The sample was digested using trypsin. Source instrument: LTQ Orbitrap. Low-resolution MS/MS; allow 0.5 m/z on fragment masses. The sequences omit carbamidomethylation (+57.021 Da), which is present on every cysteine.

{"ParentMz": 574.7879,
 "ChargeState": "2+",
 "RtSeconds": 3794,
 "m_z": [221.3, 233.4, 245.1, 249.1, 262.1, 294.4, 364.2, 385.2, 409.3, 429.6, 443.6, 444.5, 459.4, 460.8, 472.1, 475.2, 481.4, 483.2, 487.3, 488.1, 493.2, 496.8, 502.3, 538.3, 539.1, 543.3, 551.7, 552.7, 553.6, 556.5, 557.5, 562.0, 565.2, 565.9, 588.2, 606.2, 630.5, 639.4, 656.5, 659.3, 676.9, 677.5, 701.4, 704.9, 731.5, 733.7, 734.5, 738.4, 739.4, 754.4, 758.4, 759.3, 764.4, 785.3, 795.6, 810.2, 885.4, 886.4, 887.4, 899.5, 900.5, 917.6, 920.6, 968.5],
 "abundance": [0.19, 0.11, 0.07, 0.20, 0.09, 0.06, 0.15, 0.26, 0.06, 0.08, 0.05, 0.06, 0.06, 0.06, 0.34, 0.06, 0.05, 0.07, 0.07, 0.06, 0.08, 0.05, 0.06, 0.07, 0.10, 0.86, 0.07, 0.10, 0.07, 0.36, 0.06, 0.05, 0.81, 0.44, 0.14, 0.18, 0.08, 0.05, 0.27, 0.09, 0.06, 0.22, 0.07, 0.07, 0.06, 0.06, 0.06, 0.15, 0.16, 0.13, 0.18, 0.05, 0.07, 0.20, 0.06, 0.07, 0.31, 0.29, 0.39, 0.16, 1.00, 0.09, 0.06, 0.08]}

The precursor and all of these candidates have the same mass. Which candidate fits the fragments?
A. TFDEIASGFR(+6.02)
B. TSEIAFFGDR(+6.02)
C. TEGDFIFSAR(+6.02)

Option A.

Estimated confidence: secure
Fragment assignments: 385.2 -> y(3) +GFR(+6.02) | 472.1 -> y(4) +S | 543.3 -> y(5) +A | 656.5 -> y(6) +I | 785.3 -> y(7) +E | 900.5 -> y(8) +D | 249.1 -> b(2) +TF | 364.2 -> b(3) +D | 493.2 -> b(4) +E | 606.2 -> b(5) +I | 677.5 -> b(6) +A | 764.4 -> b(7) +S | 968.5 -> b(9) +GF | 639.4 -> y(6)-NH3 | 475.2 -> b(4)-H2O | 588.2 -> b(5)-H2O | 659.3 -> b(6)-H2O | 221.3 -> a(2) | 565.9 -> precursor-H2O²⁺